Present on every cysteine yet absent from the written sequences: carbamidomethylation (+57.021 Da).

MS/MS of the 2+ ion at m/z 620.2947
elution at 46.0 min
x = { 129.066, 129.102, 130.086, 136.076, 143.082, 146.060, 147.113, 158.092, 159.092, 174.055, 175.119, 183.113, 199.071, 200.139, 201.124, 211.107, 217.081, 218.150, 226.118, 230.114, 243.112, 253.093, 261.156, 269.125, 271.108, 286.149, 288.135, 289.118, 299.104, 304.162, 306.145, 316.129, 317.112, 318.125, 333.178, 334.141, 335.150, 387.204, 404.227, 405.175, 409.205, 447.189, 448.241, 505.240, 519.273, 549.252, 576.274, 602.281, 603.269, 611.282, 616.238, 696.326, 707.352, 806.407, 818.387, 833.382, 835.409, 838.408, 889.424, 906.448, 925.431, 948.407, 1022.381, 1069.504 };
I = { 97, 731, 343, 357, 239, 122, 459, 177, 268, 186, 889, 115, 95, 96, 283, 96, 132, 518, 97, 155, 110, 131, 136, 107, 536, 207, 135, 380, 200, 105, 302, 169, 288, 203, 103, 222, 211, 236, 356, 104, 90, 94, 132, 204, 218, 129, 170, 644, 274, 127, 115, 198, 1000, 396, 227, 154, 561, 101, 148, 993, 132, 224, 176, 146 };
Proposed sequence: (+42.01)-QYAQSTAICR [likely]
Fragment matches: 707.352 y6; 906.448 y8; 175.119 y1; 835.409 y7; 136.076 imm(Y); 306.145 a2; 317.112 b2-NH3; 143.082 a1; 818.387 y7-NH3; 334.141 b2; 519.273 y4; 335.150 y2; 318.125 y2-NH3; 158.092 y1-NH3; 316.129 b2-H2O; 889.424 y8-NH3; 1069.504 y9; 611.282 precursor-H2O²⁺; 405.175 b3; 409.205 y7-H2O²⁺

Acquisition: The sample is from Bombyx mori. Sample details: material: whole animal; time: egg, freshly laid (white); stage: egg. Cleaved with trypsin. Spectra from Orbitrap Exploris 480, fragmentation method HCD.